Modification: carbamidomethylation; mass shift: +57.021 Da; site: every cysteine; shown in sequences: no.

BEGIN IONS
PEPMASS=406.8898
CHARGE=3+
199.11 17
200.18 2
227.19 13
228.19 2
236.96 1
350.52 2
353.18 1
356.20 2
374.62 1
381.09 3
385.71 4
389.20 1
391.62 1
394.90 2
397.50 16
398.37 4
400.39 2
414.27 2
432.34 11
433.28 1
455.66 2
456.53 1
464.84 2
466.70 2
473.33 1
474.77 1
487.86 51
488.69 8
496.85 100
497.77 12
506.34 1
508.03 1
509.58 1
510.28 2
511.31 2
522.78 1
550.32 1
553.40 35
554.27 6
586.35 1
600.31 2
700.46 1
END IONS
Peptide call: LLEYGHM(+15.99)LVK
Confidence: 0.99
Mods: oxidation on M7; Theoretical neutral mass: 1217.6478 Da; Error: -0.2 ppm; Intensity explained: 54%; Neutral mass: 1217.648 Da
Identified fragments: 432.34 = y7(2+) | 496.85 = y8(2+) | 553.40 = y9(2+) | 227.19 = b2 | 199.11 = a2

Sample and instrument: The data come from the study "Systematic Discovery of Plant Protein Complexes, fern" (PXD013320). This sample is of Ceratopteris richardii origin. Experimental condition: run type: fraction series; material: frond extract; extract: native extract, size exclusion chromatography. The protease here was trypsin. These spectra were measured on Orbitrap Fusion. Expect fragment mass errors of up to 0.5 m/z.